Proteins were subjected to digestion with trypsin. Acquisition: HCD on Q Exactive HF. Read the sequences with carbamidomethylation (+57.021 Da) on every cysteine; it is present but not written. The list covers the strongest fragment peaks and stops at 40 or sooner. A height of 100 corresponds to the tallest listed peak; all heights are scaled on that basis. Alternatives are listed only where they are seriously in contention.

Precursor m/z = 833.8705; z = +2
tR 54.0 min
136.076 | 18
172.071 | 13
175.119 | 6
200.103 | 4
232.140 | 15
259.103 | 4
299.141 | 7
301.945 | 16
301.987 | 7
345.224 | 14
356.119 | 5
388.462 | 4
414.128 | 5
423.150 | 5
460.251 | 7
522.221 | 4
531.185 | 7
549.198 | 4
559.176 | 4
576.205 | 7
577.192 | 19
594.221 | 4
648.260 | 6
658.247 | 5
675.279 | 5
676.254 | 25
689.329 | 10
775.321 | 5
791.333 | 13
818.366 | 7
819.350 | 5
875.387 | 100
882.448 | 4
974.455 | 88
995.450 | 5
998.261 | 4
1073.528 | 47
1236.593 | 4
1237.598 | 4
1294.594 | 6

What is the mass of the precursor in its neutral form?
By the relation M = (m/z − 1.00728) × 2, M is 1665.726 Da.

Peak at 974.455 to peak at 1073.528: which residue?
The gap amounts to 99.073; the matching residue is valine (V) at residue mass 99.068.

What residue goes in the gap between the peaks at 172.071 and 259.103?
The step is 87.032; serine (S) has residue mass 87.032 and matches it.

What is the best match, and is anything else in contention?
#1 GNSDGYVVGENDDLGR (0.99)

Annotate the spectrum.
y1 175.12; y2 232.14; y3 345.22; y4 460.25; y6 689.33; y7 818.37; y8 875.39; y9 974.46; y10 1073.53; y11 1236.59; b2 172.07; b3 259.10; b6 594.22; b4-H2O 356.12; b5-NH3 414.13; b6-H2O 576.21; b6-NH3 577.19; b7-H2O 675.28; b7-NH3 676.25; b8-NH3 775.32; int(SDGY) 423.15; imm Y 136.08; y11 13C 1237.60